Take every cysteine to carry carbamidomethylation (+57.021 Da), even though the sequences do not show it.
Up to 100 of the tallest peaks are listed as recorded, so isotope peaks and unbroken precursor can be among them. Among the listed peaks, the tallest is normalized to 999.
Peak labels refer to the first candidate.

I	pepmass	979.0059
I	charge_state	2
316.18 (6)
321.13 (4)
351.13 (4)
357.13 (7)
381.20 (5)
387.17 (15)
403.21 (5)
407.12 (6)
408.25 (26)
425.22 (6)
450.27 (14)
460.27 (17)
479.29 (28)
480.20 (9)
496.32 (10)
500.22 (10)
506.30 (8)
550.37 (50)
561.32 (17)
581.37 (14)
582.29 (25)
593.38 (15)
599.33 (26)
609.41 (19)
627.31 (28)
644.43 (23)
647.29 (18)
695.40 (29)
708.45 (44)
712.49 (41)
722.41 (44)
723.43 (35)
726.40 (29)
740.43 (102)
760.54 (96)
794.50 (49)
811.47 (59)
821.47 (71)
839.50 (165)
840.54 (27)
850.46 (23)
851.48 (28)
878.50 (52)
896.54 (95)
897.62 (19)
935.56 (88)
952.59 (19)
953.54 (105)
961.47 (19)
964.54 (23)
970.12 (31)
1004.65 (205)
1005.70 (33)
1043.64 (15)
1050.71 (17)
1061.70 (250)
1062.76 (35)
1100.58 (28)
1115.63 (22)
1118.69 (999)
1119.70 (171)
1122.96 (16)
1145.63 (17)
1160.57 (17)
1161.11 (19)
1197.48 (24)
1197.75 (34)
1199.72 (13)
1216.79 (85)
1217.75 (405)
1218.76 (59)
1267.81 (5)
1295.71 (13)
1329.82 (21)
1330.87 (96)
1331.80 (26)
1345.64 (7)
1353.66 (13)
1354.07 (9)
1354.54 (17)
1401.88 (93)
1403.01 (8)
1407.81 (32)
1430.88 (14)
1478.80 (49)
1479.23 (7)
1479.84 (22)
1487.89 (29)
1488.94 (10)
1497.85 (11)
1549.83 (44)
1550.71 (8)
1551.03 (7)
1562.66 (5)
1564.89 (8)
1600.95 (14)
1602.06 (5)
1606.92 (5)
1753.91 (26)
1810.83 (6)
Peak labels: 408.25 = y4; 479.29 = y5; 550.37 = y6; 760.54 = y8; 1004.65 = y10; 1061.70 = y11; 1118.69 = y12; 1217.75 = y13; 1330.87 = y14; 1401.88 = y15; 627.31 = b6; 740.43 = b7; 839.50 = b8; 896.54 = b9; 953.54 = b10; 1197.75 = b12; 1407.81 = b14; 1478.80 = b15; 1549.83 = b16; 1753.91 = b18; 1100.58 = y12-H2O; 722.41 = b7-H2O; 821.47 = b8-H2O; 878.50 = b9-H2O; 935.56 = b10-H2O; 599.33 = a6; 712.49 = a7; 811.47 = a8; 970.12 = parent-H2O++; 480.20 = y5 13C; 840.54 = b8 13C; 897.62 = b9 13C; 1005.70 = y10 13C; 1062.76 = y11 13C; 1119.70 = y12 13C; 1218.76 = y13 13C; 1331.80 = y14 13C; 1403.01 = y15 13C; 1550.71 = b16 13C
Interpretation: FMGGYALVGGPFPLAAGFGK
Confidence: 0.99
PTMs: none
Calculated monoisotopic mass: 1955.9968 Da
Mass error: +0.2 ppm
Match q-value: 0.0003
Protein: Pyruvate dehydrogenase E1 component subunit alpha (pdhA, A0A1E7YTB1)
Protein's organism: Acidithiobacillus caldus
Order taken from the database: F1-Y5, P11-F12, P13-L14, G17-F18, G19-K20

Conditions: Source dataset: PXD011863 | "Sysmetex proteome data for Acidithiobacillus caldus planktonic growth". Biological source: Acidithiobacillus caldus. Experimental condition: material: planktonic cells. enzyme=trypsin. Data acquired on LTQ Orbitrap Elite. Fragment tolerance: 0.5 m/z.